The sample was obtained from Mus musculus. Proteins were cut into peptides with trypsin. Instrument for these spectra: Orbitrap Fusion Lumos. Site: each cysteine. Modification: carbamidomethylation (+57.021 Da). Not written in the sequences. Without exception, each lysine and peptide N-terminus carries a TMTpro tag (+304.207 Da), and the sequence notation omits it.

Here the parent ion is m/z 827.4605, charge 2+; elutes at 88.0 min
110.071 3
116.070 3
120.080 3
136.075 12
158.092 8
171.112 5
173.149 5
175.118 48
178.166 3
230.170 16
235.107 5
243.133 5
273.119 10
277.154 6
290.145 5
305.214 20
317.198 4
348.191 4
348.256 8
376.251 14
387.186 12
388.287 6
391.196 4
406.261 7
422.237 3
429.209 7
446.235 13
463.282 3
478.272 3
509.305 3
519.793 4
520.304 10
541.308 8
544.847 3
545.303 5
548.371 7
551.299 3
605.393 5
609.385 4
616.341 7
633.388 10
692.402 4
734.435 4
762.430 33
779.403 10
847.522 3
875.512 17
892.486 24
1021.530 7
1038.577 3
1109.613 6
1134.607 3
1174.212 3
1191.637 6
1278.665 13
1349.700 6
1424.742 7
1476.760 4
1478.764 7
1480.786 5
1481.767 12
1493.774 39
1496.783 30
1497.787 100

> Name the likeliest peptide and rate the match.
ASGIELYAVGVDR
Chance of being right: 0.99

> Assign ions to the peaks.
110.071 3 unassigned
116.070 3 unassigned
120.080 3 unassigned
136.075 12 imm(Y)
158.092 8 y1-NH3
171.112 5 internal GI
173.149 5 unassigned
175.118 48 y1
178.166 3 unassigned
230.170 16 unassigned
235.107 5 internal YA
243.133 5 internal IE
273.119 10 y2-NH3
277.154 6 internal LY
290.145 5 y2
305.214 20 cleaved tag
317.198 4 unassigned
348.191 4 internal LYA
348.256 8 a1
376.251 14 b1
387.186 12 internal SGIE
388.287 6 unassigned
391.196 4 internal YAVG
406.261 7 unassigned
422.237 3 unassigned
429.209 7 y4-NH3
446.235 13 y4
463.282 3 b2
478.272 3 unassigned
509.305 3 unassigned
519.793 4 unassigned
520.304 10 b3
541.308 8 unassigned
544.847 3 unassigned
545.303 5 y5
548.371 7 unassigned
551.299 3 unassigned
605.393 5 a4
609.385 4 unassigned
616.341 7 y6
633.388 10 b4
692.402 4 unassigned
734.435 4 a5
762.430 33 b5
779.403 10 y7
847.522 3 a6
875.512 17 b6
892.486 24 y8
1021.530 7 y9
1038.577 3 b7
1109.613 6 b8
1134.607 3 y10
1174.212 3 unassigned
1191.637 6 y11
1278.665 13 y12
1349.700 6 unassigned
1424.742 7 unassigned
1476.760 4 unassigned
1478.764 7 unassigned
1480.786 5 unassigned
1481.767 12 unassigned
1493.774 39 unassigned
1496.783 30 unassigned
1497.787 100 unassigned

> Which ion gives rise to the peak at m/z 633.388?
What appears at m/z 633.388 is b4, namely the first 4 residues (ASGI), charge 1+.

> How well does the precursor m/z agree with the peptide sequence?
m/z (calc) = 827.4602; error = +0.4 ppm.

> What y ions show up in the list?
y1, y2, y4, y5, y6, y7, y8, y9, y10, y11 and y12.

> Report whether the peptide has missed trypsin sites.
Missed sites: 0.